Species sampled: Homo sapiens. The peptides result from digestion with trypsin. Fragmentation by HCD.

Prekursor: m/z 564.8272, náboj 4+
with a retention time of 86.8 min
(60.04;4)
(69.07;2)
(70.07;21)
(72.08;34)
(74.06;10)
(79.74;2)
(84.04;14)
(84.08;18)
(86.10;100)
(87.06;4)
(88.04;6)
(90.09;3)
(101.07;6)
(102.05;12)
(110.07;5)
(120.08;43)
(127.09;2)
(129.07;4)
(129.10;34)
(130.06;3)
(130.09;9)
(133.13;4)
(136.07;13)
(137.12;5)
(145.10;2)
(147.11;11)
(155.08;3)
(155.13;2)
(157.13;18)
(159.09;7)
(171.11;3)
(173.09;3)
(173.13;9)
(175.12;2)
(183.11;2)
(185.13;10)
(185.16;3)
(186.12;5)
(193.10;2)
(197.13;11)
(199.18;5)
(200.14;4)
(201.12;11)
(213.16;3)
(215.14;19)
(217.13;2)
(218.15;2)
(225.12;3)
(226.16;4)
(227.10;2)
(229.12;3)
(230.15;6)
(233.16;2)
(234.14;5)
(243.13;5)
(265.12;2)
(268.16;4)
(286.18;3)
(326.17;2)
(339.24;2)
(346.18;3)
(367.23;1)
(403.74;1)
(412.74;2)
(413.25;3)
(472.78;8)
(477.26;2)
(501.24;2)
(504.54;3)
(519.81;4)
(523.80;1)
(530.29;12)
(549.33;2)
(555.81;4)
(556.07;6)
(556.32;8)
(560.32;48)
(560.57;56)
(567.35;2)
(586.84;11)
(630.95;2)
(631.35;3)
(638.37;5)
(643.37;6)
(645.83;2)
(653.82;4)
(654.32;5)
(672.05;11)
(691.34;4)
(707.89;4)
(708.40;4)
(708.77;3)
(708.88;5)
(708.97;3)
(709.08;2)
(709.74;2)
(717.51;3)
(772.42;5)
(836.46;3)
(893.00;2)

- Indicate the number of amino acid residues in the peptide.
  19 residues long.

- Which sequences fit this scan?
  ELTKLKEELIDAIRQELSK
Assignment confidence: 99%

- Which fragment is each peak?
  147.11 y1 | 74.06 y1²⁺ | 234.14 y2 | 472.78 y8²⁺ | 530.29 y9²⁺ | 586.84 y10²⁺ | 643.37 y11²⁺ | 707.89 y12²⁺ | 772.42 y13²⁺ | 836.46 y14²⁺ | 893.00 y15²⁺ | 638.37 y16³⁺ | 672.05 y17³⁺ | 243.13 b2 | 129.10 y1-H2O | 130.09 y1-NH3 | 225.12 b2-H2O | 326.17 b3-H2O | 567.35 b5-H2O | 412.74 b7-H2O²⁺ | 477.26 b8-H2O²⁺ | 102.05 a1 | 215.14 a2 | 560.32 prec-H2O⁴⁺ | 560.57 prec-NH3⁴⁺ | 157.13 internal AI-CO | 173.13 internal LS-CO | 183.11 internal LS-H2O | 185.13 internal AI | 201.12 internal LS | 229.12 internal ID | 230.15 internal TK | 60.04 imm. S | 84.04 imm. E-H2O | 84.08 imm. K-NH3 | 86.10 imm. L/I | 88.04 imm. D | 101.07 imm. Q | 708.40 y12²⁺ iso1